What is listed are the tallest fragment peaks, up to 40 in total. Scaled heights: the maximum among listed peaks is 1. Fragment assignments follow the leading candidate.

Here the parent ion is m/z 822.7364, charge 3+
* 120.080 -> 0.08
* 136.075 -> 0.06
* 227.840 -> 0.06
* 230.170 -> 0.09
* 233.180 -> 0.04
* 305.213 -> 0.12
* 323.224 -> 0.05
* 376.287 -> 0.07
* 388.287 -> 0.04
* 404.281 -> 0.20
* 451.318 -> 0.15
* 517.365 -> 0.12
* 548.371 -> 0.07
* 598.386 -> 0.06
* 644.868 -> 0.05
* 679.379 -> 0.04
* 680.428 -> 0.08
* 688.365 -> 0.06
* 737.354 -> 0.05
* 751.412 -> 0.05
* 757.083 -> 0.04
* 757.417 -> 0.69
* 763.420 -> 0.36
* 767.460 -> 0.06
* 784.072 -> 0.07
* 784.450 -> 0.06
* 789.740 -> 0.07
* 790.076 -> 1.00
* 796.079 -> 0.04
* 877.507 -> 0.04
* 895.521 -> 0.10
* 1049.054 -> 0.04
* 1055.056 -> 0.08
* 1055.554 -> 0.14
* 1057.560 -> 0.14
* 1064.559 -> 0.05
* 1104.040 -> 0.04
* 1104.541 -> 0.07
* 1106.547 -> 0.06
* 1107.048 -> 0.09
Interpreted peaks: 120.080: F immonium, 136.075: Y immonium, 305.213: intact tag, 376.287: a1, 404.281: b1, 451.318: y1, 517.365: b2, 598.386: y2, 644.868: b9-H3PO4²⁺, 680.428: b3, 737.354: y10-H3PO4²⁺, 767.460: b4, 784.450: y4, 790.076: precursor-H3PO4³⁺, 877.507: b5-H2O, 895.521: b5
Potential peptides: {"[+304.2071]-VIYSQPS[+79.9663]ARS[+79.9663]EGEFK[+304.2071]": "99%"}
Modifications: a TMTpro tag on the N-terminus, phosphorylation on S7, phosphorylation on S10 and a TMTpro tag on K15
Theoretical neutral mass: 2465.1890 Da
Precursor error: -0.7 ppm
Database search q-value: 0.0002
Measured neutral mass: 2465.187 Da

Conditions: The material is from Homo sapiens. Experimental condition: method: TMTpro 18-plex, Orbitrap HCD MS2. The proteins underwent trypsin digestion. Fragmentation | HCD.